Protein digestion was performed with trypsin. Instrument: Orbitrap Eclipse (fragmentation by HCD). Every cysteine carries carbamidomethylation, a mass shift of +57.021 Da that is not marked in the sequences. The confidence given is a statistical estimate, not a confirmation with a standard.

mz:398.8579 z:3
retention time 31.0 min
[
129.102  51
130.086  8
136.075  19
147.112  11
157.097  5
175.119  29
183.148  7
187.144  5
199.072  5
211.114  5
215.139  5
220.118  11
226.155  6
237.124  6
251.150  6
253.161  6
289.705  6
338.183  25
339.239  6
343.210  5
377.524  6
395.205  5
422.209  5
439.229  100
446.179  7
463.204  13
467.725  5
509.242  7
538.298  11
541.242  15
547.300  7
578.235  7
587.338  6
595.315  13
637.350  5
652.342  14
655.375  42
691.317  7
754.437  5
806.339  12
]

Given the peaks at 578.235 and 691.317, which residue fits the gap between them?
Here the gap is 113.082, a match for leucine or isoleucine (L/I) with its residue mass of 113.084.

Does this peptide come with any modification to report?
Yes, modified as follows: oxidation on M2.

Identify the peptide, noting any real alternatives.
IM[+15.9949]KDLDQCR (almost certain)

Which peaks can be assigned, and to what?
y1+: 175.12
prec-CH4SO+++: 377.52
y3-NH3+: 446.18
y3+: 463.20
y7++: 467.73
y8-CH4SO++: 509.24
y8++: 541.24
y4+: 578.24
y5+: 691.32
y6+: 806.34

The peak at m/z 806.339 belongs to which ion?
m/z 806.339 is labelled y6+, which refers to the last 6 residues (DLDQCR), charge 1+.

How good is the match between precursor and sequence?
The deviation from the calculated m/z of 398.8584 is -1.2 ppm.

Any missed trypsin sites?
Yes, 1; the enzyme did not cut after K3.